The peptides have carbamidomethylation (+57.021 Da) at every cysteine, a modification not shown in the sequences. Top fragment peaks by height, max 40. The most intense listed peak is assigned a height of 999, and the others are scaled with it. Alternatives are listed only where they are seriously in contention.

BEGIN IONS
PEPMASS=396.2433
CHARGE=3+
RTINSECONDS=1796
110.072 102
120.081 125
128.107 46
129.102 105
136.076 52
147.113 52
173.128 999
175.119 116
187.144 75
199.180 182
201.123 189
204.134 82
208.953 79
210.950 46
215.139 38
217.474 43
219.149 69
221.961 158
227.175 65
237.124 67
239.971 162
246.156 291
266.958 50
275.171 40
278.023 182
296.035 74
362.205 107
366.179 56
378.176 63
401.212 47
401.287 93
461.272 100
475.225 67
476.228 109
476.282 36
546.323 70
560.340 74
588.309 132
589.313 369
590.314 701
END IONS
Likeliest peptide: ILTGK[GG]VVSAGK [high]
Formula: C52H95N15O16; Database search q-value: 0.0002; Source protein: 40s ribosomal protein s11 (A0A0F7SWC9); Residues: 170-180; Organism: Phaffia rhodozyma; Measured neutral mass: 1185.708 Da
Assigned peaks: a2 = 199.18, y4 = 362.21, y1-18 = 129.10, y5 = 461.27, y2 = 204.13, y6 = 560.34, b2 = 227.18, y1 = 147.11, y3 = 275.17

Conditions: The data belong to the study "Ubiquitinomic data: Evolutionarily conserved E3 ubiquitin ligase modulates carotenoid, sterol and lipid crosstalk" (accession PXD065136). This sample is of Phaffia rhodozyma origin. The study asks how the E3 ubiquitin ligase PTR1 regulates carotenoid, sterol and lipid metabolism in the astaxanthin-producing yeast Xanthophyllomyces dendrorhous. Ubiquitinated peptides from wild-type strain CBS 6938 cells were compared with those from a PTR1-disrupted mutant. Conditions of this sample: strain: CBS 6938; genotype: wild type; material: cells; time: 12 h culture; extract: K-ε-GG ubiquitin remnant peptide enrichment. The peptides come from proteins digested with trypsin. Run on Q Exactive HF-X, fragmented with HCD.